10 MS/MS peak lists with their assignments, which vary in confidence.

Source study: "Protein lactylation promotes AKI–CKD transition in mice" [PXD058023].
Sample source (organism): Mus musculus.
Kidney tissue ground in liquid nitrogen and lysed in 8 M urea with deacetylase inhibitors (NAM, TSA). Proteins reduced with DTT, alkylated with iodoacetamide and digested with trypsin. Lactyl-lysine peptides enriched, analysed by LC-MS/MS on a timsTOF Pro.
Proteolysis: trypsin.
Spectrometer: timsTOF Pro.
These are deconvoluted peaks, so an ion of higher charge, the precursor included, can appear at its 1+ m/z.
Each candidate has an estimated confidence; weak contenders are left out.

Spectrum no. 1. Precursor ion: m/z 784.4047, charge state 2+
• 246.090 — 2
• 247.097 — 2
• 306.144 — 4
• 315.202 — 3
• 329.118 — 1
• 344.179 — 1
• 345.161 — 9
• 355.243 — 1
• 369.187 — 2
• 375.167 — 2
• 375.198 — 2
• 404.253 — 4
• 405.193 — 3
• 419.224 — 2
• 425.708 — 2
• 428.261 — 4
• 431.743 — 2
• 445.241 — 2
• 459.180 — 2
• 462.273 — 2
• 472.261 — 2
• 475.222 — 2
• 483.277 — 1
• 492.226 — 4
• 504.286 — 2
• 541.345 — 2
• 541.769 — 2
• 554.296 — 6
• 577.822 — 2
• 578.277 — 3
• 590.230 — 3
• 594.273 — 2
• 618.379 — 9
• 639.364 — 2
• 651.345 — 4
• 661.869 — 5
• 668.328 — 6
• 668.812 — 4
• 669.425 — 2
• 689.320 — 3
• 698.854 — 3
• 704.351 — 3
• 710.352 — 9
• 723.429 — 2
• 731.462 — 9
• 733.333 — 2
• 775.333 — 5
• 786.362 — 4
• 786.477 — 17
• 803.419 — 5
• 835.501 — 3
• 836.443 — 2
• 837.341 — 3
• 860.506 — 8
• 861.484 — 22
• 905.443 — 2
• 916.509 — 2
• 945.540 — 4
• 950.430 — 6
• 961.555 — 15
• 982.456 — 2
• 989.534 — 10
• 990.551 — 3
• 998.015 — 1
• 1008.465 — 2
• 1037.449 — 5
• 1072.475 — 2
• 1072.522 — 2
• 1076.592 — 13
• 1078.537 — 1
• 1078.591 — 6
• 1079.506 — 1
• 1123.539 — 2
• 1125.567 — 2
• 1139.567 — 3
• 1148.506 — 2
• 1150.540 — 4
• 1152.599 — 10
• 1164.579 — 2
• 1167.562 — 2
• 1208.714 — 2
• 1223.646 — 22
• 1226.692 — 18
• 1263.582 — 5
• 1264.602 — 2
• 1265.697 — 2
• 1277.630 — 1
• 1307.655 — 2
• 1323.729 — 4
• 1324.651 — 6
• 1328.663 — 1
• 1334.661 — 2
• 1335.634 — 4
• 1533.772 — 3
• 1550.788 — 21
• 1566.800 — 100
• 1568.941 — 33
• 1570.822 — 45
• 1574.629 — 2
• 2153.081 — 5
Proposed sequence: MNVFDTELK(+86.04)GLSK (0.85)
Calculated monoisotopic mass: 1566.7963 Da
Precursor mass error: -1.0 ppm
Organism: Mus musculus
Order not fixed by the main ion series: M1-N2, G10-L11, S12-K13
Peaks accounted for:
246.09: b2+
345.16: b3+
404.25: y4+
492.23: b4+
590.23: b5-NH3+
618.38: y5+
661.87: y11++
731.46: y6+
837.34: b7+
860.51: y7+
950.43: b8+
961.56: y8+
1076.59: y9+
1164.58: b9+
1223.65: y10+
1334.66: b11+

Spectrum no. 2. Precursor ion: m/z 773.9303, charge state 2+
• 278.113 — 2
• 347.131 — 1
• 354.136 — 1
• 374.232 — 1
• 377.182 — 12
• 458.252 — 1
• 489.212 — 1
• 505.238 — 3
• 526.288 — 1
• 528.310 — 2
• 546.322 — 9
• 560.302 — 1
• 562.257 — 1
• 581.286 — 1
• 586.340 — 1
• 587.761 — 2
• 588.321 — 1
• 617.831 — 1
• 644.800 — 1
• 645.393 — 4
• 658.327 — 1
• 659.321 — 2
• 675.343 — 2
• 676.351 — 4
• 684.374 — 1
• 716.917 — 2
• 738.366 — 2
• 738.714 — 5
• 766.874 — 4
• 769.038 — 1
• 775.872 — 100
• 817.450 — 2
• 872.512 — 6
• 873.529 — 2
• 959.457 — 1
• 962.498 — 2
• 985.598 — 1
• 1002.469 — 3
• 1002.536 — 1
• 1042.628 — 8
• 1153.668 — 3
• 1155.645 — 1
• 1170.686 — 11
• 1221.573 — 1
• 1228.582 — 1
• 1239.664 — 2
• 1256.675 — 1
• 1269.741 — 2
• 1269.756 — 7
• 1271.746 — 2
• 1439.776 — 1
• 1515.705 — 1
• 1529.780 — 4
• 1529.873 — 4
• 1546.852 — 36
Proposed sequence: NYVQGINLVQAK(+72.02)K (0.80); else NYVQGINLVQAKK(+72.02) (0.05)
These differ only in where the modification sits.
Organism: Mus musculus
Peaks accounted for (first sequence):
278.11: b2+
377.18: b3+
505.24: b4+
528.31: y4-H2O+
546.32: y4+
562.26: b5+
645.39: y5+
658.33: b6-NH3+
675.34: b6+
716.92: y12++
872.51: y7+
985.60: y8+
1042.63: y9+
1153.67: y10-NH3+
1170.69: y10+
1269.76: y11+
1546.85: parent+

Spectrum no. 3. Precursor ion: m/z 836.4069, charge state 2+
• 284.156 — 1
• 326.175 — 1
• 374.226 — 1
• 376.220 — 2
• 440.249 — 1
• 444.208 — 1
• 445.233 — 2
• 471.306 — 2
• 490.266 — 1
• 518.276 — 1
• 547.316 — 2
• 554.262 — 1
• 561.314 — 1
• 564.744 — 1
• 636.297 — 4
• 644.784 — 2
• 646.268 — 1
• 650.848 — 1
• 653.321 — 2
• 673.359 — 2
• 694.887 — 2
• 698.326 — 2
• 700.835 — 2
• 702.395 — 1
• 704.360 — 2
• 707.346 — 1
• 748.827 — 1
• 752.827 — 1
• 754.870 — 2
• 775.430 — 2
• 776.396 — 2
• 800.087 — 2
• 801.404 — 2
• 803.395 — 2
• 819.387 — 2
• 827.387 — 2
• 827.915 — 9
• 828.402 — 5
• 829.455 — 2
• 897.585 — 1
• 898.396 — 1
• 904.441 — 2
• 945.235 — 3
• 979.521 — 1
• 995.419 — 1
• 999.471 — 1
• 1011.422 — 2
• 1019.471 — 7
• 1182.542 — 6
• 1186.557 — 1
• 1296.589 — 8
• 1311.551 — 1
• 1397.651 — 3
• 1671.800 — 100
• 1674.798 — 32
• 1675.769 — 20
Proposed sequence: YLVNYDENNWK(+86.04)K (0.85)
Calculated monoisotopic mass: 1670.7940 Da
Precursor mass error: +3.1 ppm
Organism: Mus musculus
Order not fixed by the main ion series: E7-N8, K11-K12
Peaks accounted for:
376.22: b3+
444.21: y6-NH3++
490.27: b4+
547.32: y3+
636.30: b5-NH3+
653.32: b5+
698.33: y10++
754.87: y11++
827.39: parent-H2O++
904.44: y6+
1011.42: b8+
1019.47: y7+
1182.54: y8+
1296.59: y9+
1311.55: b10+

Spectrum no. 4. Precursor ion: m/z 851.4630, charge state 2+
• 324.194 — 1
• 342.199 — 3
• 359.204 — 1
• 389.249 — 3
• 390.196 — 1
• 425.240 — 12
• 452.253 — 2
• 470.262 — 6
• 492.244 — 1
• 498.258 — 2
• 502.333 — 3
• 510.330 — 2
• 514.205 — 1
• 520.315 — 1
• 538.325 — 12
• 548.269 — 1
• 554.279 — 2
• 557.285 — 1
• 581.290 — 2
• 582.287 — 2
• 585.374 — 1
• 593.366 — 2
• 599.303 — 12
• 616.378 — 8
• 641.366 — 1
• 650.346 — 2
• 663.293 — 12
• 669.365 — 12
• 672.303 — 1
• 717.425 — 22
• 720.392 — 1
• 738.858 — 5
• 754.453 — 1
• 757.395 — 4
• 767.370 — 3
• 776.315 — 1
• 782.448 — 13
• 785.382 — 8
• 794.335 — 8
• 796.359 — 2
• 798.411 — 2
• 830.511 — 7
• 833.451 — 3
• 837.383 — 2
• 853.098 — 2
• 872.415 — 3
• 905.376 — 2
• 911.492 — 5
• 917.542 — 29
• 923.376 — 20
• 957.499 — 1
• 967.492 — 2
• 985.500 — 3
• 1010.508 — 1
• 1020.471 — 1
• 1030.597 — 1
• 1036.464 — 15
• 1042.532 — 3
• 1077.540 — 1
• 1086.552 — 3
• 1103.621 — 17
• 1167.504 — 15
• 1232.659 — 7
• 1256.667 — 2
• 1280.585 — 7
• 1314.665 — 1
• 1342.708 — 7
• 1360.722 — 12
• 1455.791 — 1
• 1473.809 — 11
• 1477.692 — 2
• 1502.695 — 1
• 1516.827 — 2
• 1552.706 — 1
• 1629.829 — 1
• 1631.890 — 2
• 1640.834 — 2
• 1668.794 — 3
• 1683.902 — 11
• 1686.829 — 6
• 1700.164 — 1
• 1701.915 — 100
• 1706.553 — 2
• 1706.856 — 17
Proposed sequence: EVIQEWSLTNIK(+86.04)R (0.90)
Calculated monoisotopic mass: 1700.9097 Da
Precursor mass error: +1.0 ppm
Organism: Mus musculus
Order not fixed by the main ion series: E1-V2, K12-R13
Peaks accounted for:
324.19: b3-H2O+
342.20: b3+
389.25: y2+
452.25: b4-H2O+
470.26: b4+
502.33: y3+
581.29: b5-H2O+
599.30: b5+
616.38: y4+
717.43: y5+
767.37: b6-H2O+
785.38: b6+
830.51: y6+
872.42: b7+
917.54: y7+
957.50: a8+
967.49: b8-H2O+
985.50: b8+
1086.55: b9+
1103.62: y8+
1232.66: y9+
1342.71: y10-H2O+
1360.72: y10+
1455.79: y11-H2O+
1473.81: y11+
1701.92: parent+

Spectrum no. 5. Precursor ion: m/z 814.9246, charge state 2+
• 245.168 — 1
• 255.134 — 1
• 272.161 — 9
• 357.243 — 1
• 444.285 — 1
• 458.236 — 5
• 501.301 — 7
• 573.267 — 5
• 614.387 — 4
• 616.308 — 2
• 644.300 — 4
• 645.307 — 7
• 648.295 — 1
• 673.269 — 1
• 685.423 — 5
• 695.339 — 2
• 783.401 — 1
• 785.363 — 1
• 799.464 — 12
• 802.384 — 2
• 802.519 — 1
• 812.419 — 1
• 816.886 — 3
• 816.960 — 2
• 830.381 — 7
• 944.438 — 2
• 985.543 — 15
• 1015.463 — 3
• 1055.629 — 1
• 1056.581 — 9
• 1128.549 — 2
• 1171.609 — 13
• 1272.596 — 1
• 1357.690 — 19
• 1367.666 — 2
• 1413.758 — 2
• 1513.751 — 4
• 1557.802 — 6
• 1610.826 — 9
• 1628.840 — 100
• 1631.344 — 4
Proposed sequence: AK(+72.02)WDAWNALGSLPK (0.90)
Calculated monoisotopic mass: 1627.8358 Da
Precursor mass error: -0.7 ppm
Organism: Mus musculus
Order not fixed by the main ion series: L12-K14
Peaks accounted for:
255.13: b2-NH3+
272.16: b2+
357.24: y3+
444.29: y4+
458.24: b3+
501.30: y5+
573.27: b4+
614.39: y6+
616.31: a5+
644.30: b5+
685.42: y7+
799.46: y8+
802.38: a6+
830.38: b6+
985.54: y9+
1015.46: b8+
1056.58: y10+
1128.55: b9+
1171.61: y11+
1272.60: b11+
1357.69: y12+
1367.67: b12-H2O+
1557.80: y13+
1628.84: parent+

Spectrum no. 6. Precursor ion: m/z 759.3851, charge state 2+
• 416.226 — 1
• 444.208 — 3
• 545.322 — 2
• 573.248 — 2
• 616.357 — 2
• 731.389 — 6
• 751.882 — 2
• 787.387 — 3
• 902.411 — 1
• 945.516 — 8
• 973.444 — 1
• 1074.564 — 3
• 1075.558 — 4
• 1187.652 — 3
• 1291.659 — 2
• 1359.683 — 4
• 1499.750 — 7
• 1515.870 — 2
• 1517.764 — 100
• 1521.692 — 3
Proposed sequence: ASGDLEK(+86.04)DAWAIR (0.90)
Calculated monoisotopic mass: 1516.7522 Da
Precursor mass error: +2.3 ppm
Organism: Mus musculus
Order not fixed by the main ion series: A1-S2, G3-D4, W10-R13
Peaks accounted for:
444.21: b5+
545.32: y4+
573.25: b6+
616.36: y5+
731.39: y6+
787.39: b7+
902.41: b8+
945.52: y7+
973.44: b9+
1074.56: y8+
1187.65: y9+
1359.68: y11+
1517.76: parent+

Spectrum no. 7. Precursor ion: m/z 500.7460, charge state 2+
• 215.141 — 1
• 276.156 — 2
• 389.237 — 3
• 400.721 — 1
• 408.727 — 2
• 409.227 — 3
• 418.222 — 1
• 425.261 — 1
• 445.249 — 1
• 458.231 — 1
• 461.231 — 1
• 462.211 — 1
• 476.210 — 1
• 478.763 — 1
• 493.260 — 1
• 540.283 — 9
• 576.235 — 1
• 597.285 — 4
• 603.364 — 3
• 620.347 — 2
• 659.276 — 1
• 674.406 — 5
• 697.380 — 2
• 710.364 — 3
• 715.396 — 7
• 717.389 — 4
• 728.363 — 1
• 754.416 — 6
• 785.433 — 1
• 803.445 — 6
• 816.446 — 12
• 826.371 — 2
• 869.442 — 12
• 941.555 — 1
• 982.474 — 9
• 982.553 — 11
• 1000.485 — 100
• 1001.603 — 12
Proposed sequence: MDK(+86.04)DHLR (0.40)
Peaks accounted for:
425.26: y3+
540.28: y4+
576.24: b4+
754.42: y5+
826.37: b6+
869.44: y6+
1000.49: parent+

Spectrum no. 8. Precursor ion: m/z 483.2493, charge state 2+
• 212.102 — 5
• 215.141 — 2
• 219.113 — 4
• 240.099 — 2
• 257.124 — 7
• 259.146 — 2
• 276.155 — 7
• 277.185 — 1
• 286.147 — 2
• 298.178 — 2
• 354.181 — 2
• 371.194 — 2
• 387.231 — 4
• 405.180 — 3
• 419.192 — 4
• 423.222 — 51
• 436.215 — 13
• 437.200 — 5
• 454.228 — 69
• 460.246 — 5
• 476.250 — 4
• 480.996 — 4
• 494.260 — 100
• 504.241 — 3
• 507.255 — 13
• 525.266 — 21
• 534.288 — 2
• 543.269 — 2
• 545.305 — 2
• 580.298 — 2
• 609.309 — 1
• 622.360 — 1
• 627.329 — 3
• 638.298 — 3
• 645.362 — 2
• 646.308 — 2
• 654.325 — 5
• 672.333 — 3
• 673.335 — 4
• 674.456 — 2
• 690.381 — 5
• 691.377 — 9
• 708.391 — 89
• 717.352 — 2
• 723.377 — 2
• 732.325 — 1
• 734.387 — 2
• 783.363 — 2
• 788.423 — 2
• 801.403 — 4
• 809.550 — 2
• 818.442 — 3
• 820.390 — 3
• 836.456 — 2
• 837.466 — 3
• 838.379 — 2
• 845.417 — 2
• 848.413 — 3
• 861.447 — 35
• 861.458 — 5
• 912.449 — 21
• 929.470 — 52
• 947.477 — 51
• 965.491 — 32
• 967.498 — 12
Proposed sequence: EQK(+86.04)AFEK (0.90)
Calculated monoisotopic mass: 964.4866 Da
Precursor mass error: -2.6 ppm
Organism: Mus musculus
Order not fixed by the main ion series: E6-K7
Peaks accounted for:
219.11: internal-AF
240.10: b2-H2O+
276.16: y2+
423.22: y3+
454.23: b3-H2O+
476.25: y4-H2O+
494.26: y4+
525.27: b4-H2O+
543.27: b4+
672.33: b5-H2O+
690.38: y5-H2O+
708.39: y5+
818.44: y6-H2O+
836.46: y6+
965.49: parent+

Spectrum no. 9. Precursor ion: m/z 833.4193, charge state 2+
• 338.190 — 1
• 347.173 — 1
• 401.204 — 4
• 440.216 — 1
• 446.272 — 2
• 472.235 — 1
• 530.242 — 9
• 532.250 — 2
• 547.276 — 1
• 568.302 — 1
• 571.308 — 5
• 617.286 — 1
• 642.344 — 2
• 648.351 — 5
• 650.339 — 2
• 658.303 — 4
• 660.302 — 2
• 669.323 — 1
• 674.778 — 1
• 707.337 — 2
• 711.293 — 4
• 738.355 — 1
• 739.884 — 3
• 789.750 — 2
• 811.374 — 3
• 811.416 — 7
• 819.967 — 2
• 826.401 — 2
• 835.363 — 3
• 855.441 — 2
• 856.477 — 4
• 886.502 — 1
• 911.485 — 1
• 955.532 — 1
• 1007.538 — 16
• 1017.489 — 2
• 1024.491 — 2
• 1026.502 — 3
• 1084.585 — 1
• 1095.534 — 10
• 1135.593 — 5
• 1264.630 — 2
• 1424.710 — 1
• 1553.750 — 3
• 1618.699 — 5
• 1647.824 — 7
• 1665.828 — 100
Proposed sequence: LQDTIAK(+86.04)VEDEYR (0.40)
Peaks accounted for:
440.22: b4-H2O+
571.31: b5+
642.34: b6+
711.29: y5+
856.48: b7+
1024.49: y7+
1084.59: b9+
1095.53: y8+
1665.83: parent+

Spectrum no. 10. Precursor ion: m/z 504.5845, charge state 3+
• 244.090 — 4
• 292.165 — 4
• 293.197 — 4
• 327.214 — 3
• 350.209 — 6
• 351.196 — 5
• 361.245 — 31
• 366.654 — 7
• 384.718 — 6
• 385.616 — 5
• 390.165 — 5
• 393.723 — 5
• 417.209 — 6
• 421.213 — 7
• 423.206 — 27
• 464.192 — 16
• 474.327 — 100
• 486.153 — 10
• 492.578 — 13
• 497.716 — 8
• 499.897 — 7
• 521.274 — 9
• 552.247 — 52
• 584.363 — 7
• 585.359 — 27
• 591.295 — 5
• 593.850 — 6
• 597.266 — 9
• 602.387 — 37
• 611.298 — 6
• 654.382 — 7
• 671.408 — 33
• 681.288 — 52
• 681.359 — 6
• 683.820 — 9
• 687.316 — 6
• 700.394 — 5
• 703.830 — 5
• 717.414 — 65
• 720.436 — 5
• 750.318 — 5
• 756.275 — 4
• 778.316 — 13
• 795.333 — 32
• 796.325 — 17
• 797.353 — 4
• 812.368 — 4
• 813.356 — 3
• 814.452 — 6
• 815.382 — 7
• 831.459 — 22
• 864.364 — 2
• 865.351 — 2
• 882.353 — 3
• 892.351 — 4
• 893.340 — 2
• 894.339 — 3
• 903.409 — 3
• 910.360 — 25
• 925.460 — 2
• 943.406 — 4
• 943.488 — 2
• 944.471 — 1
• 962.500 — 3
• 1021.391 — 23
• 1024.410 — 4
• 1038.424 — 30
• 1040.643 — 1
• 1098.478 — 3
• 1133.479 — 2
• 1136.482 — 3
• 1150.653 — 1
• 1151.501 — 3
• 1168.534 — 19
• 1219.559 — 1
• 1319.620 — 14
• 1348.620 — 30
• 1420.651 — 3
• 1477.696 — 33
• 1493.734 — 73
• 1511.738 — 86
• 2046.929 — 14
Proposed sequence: KYMEENDQLK(+86.04)K (0.85); else KYMEENDQLKK(+86.04) (0.05)
These differ only in where the modification sits.
Calculated monoisotopic mass: 1510.7337 Da
Precursor mass error: -1.4 ppm
Organism: Mus musculus
Order not fixed by the main ion series: K1-Y2, K10-K11
Peaks accounted for (first sequence):
292.17: b2+
350.21: y5-H2O++
361.25: y2+
423.21: b3+
474.33: y3+
552.25: b4+
585.36: y4-NH3+
602.39: y4+
681.29: b5+
683.82: y10-NH3++
700.39: y5-NH3+
717.41: y5+
778.32: b6-NH3+
795.33: b6+
831.46: y6+
892.35: b7-H2O+
893.34: b7-NH3+
910.36: b7+
1021.39: b8-NH3+
1038.42: b8+
1133.48: b9-H2O+
1151.50: b9+
1348.62: b10-NH3+
1511.74: parent+